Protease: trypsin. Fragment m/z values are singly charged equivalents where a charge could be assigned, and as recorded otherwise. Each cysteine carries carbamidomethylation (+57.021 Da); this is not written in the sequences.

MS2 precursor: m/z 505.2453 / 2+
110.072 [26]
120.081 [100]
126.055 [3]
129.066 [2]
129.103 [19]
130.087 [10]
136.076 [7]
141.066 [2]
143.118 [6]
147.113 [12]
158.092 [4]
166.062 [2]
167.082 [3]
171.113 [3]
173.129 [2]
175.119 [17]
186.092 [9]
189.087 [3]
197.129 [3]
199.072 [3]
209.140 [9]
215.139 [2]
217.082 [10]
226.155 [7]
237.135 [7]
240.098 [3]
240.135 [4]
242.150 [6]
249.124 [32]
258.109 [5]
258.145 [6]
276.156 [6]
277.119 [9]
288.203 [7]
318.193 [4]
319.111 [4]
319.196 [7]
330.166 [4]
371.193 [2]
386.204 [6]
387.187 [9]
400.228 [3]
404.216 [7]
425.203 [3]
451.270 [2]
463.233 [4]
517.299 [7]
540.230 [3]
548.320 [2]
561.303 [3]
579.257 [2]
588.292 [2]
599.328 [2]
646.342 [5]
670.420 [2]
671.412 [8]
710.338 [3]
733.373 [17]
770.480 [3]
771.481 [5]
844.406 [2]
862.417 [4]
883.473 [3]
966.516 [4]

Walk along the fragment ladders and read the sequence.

Converting the precursor at m/z 505.2453 (2+) to neutral mass gives 1008.476 Da.

Series: y; read from: C-terminus; start: water plus a proton (19.018):
y1 147.113: +128.095 = K
y2 276.156: +129.043 = E
y3 404.216: +128.060 = Q
y4 517.299: +113.083 = L/I
y5 646.342: +129.043 = E
y6 733.373: +87.031 = S
y7 862.417: +129.044 = E
Step from the last y ion to MH+: 147.07 = F

The peptide assignment is FESEIQEK, for which the calculated mass is 1008.476 Da. Telling L from I takes more than these masses.

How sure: 99%
Fragment assignments:
147.11: y1
276.16: y2
404.22: y3
517.30: y4
646.34: y5
733.37: y6
862.42: y7
277.12: b2
129.10: y1-H2O
130.09: y1-NH3
258.15: y2-H2O
386.20: y3-H2O
387.19: y3-NH3
844.41: y7-H2O
249.12: a2
189.09: internal ES-CO
199.07: internal ES-H2O
217.08: internal ES
240.10: internal QE-H2O
242.15: internal IQ
258.11: internal QE
330.17: internal SEI
371.19: internal EIQ
120.08: immonium F